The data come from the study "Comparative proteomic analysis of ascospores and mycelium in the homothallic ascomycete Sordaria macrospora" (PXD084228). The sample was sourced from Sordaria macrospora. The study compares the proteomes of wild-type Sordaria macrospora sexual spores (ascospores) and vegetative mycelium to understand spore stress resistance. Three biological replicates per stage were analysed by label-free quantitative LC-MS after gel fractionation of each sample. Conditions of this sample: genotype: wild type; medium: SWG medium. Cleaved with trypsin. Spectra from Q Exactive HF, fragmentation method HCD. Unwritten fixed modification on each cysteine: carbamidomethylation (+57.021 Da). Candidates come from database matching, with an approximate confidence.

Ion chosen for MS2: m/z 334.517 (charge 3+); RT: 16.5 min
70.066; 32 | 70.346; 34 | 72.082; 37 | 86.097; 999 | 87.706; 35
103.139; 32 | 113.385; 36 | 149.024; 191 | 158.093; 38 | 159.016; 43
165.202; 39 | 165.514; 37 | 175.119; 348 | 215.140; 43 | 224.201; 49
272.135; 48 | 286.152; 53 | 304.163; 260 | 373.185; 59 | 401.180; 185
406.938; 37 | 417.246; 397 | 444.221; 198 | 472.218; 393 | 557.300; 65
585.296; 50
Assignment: DREAILER
Reliability: secure
Mods: none
Cleavages seen: 6 of 7
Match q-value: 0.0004
Protein: KOW domain-containing protein (SMACR_07803, A0A8S8ZH19)
Species: Sordaria macrospora
Fragment assignments: Imm-L/I 86.097, y1-NH3 158.093, y1 175.119, b2 272.135, y2-H2O 286.152, y2 304.163, a3 373.185, b3 401.180, y3 417.246, a4 444.221, b4 472.218, b5 585.296